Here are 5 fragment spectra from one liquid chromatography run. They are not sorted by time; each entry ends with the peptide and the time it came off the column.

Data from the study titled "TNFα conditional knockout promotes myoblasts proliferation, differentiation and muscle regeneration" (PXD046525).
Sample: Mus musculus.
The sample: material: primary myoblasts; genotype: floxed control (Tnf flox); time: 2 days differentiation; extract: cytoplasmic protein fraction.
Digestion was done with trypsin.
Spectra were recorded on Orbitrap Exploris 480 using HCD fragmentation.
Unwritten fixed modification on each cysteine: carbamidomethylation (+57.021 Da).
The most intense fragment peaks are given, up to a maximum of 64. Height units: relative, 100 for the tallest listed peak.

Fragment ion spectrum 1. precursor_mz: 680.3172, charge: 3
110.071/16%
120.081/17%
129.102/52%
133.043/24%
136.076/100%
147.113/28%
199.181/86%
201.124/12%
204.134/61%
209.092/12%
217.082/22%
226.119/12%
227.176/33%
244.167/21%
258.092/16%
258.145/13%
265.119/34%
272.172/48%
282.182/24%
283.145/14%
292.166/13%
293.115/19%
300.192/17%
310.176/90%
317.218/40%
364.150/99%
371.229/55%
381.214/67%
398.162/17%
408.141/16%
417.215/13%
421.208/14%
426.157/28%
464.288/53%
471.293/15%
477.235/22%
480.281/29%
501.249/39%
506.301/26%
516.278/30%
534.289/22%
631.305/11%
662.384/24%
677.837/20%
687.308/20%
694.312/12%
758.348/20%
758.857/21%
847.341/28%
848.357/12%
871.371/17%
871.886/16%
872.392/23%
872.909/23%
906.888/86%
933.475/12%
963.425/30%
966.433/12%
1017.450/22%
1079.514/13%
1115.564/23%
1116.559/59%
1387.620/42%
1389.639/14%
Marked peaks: y1 (147.113), y2 (244.167), y4 (501.249), y6 (687.308), y7 (847.341), y9 (1017.450), y12 (1387.620), y12++ (694.312), y15++ (871.371), y16++ (906.888), y17++ (963.425), b2 (227.176), b10 (1079.514), y1-H2O (129.102), a2 (199.181), internal-ACGH (426.157), Imm-H (110.071), Imm-C(cam) (133.043)
ID: LLACGHPCIGLCGEPCPK
Reliability: secure, 99%
Lower-ranked matches: -
RT (min): 43.7

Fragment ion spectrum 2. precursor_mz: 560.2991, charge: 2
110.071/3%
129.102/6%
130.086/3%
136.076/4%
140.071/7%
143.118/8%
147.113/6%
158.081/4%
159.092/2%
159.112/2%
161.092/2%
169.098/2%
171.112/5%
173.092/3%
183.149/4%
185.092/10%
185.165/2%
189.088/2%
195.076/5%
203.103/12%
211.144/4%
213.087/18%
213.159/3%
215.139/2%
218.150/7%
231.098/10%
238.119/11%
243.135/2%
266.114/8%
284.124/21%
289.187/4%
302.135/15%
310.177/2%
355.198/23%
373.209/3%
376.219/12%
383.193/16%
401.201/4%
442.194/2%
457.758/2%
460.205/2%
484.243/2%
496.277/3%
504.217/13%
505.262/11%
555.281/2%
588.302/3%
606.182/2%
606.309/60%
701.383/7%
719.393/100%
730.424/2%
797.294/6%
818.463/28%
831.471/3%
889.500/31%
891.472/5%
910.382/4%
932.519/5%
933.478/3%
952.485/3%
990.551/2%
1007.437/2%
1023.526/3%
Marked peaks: y1 (147.113), y2 (218.150), y3 (289.187), y4 (376.219), y5 (505.262), y6 (606.309), y7 (719.393), y8 (818.463), y9 (889.500), y10 (990.551), b2 (231.098), b3 (302.135), b4 (401.201), y1-H2O (129.102), y1-NH3 (130.086), y6-H2O (588.302), y7-H2O (701.383), b2-H2O (213.087), b3-H2O (284.124), b4-H2O (383.193), b5-H2O (496.277), a2 (203.103), a4 (373.209), internal-AV-CO (143.118), internal-AV (171.112), internal-TA (173.092), internal-VL-CO (185.165), internal-VL (213.159), internal-LT (215.139)
ID: ETAVLTESAAK
Reliability: secure, 99%
Lower-ranked matches: -
RT (min): 17.6

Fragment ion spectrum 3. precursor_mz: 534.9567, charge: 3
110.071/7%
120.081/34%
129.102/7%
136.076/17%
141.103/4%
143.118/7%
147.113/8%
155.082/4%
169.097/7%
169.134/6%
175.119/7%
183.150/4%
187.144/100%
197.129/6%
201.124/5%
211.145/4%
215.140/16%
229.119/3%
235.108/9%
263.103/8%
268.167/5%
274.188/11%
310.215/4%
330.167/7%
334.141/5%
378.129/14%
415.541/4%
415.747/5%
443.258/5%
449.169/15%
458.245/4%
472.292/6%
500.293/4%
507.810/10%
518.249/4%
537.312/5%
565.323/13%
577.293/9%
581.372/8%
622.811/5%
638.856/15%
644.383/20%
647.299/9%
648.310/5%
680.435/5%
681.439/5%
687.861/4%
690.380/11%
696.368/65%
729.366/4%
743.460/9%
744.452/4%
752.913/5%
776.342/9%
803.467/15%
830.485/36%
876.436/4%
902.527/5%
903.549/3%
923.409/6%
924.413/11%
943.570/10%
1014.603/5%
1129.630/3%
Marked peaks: y1 (175.119), y2 (274.188), y5 (647.299), y6 (776.342), y7 (923.409), b5 (581.372), b6 (680.435), y12-NH3++ (729.366), b3-H2O++ (169.097), Imm-F (120.081)
ID: KEPLIVFEEEDVR
Reliability: probable, 90%
Lower-ranked matches: -
Further peaks fit a co-eluting peptide: APVLLSSLDR (2+), giving b3 (268.167), y5 (577.293), y6 (690.380), y7 (803.467), y8 (902.527)
RT (min): 54.0

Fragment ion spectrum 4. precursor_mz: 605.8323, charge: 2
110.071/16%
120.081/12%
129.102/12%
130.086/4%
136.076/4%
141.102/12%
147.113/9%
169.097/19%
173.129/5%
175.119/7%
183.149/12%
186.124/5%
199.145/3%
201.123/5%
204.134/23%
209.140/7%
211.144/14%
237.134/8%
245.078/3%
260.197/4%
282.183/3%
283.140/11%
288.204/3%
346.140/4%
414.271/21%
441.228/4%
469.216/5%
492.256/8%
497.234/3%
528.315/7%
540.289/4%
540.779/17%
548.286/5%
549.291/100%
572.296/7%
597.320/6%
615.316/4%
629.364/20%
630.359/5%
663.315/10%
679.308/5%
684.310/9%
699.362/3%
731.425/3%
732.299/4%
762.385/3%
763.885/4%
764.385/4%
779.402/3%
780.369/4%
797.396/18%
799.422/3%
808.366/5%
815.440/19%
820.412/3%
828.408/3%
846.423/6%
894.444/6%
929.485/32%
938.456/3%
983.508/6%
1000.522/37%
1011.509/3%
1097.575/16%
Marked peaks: y1 (147.113), y2 (204.134), y4 (414.271), y5 (528.315), y6 (629.364), y7 (815.440), y8 (929.485), y9 (1000.522), y10 (1097.575), y10++ (549.291), b2 (211.144), b3 (282.183), b7 (797.396), b8 (894.444), y1-H2O (129.102), y1-NH3 (130.086), y2-H2O (186.124), y9-NH3++ (492.256), y10-H2O++ (540.289), y10-NH3++ (540.779), b7-NH3 (780.369), a2 (183.149), precursor-NH3++ (597.320), internal-PA-CO (141.102), internal-PA (169.097), internal-PAN (283.140), internal-PANWTN (684.310)
ID: IPANWTNPLGK
Reliability: secure, 99%
Lower-ranked matches: -
RT (min): 53.9

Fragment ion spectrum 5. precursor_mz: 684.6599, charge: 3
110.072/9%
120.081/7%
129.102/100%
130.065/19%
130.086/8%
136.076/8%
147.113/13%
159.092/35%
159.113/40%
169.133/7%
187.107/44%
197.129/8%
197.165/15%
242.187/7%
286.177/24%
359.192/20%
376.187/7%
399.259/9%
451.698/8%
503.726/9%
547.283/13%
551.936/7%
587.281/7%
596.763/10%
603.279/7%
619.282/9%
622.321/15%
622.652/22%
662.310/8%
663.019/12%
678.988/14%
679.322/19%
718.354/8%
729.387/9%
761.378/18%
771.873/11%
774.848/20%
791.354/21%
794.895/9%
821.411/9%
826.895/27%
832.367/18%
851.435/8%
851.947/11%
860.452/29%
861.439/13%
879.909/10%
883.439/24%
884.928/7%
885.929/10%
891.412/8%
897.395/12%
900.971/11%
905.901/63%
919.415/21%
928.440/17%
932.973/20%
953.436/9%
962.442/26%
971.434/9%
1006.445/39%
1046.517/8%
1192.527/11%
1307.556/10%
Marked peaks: y1 (147.113), y4 (547.283), y5 (662.310), y6 (791.354), y7 (919.415), y8 (1006.445), y8++ (503.726), y9 (1192.527), y9++ (596.763), y10 (1307.556), y12++ (774.848), y13++ (832.367), y14++ (905.901), y15++ (962.442), b2 (242.187), b7 (860.452), b15++ (953.436), y1-H2O (129.102), y1-NH3 (130.086), y7-NH3++ (451.698), y14-NH3++ (897.395), precursor-NH3+++ (678.988), internal-IFD (376.187), Imm-F (120.081), Imm-W (159.092), precursor-NH3+++ M+1 (679.322)
ID: KIFDLQDWSQEDERDK
Reliability: secure, 99%
Lower-ranked matches: -
Further peaks fit a co-eluting peptide: SVVLMSHLGRPDGVPM[Oxidation]PDK (3+), giving b2 (187.107), b3 (286.177), y3 (359.192), b4 (399.259), y5 (603.279)
RT (min): 49.5